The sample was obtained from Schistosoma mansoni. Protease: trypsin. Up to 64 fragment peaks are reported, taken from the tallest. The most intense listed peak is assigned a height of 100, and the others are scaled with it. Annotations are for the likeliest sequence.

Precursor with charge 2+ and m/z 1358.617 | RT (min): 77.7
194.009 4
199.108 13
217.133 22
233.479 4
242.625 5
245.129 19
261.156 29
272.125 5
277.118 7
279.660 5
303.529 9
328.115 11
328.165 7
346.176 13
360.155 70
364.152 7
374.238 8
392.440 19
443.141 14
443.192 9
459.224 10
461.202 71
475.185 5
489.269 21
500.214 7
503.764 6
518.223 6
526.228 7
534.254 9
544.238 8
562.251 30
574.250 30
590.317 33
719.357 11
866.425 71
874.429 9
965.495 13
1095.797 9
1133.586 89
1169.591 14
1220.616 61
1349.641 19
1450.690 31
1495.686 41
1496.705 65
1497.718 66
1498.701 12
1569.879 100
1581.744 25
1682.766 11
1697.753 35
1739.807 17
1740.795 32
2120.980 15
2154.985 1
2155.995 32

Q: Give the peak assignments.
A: 261.156 y2 +NK; 374.238 y3 +I; 489.269 y4 +D; 590.317 y5 +T; 719.357 y6 +E; 866.425 y7 +F; 965.495 y8 +V; 1133.586 y10 +PA; 1220.616 y11 +S; 1450.690 y13 +TE; 1581.744 y14 +M; 2154.985 y19; 199.108 b2 +TP; 346.176 b3 +F; 461.202 b4 +D; 562.251 b5 +T; 328.165 b3-H2O; 443.192 b4-H2O; 544.238 b5-H2O; 534.254 a5; 217.133 int PF-CO; 245.129 int PF; 277.118 int FE; 360.155 int PFD; 364.152 int FDT; 459.224 int PFDV; 574.250 int PFDVD

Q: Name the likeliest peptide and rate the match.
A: TPFDTPFDVDMTESPAVFETDINK, 0.99

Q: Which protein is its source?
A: Erythrocyte membrane protein, putative (A0A5K4F7L8), residues 893 to 916.

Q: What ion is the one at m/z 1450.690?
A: m/z 1450.690 is assigned as y13, that is, the last 13 residues (TESPAVFETDINK), charge 1+.

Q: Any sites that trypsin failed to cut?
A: There are none.

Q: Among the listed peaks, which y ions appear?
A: y2, y3, y4, y5, y6, y7, y8, y10, y11, y13, y14 and y19.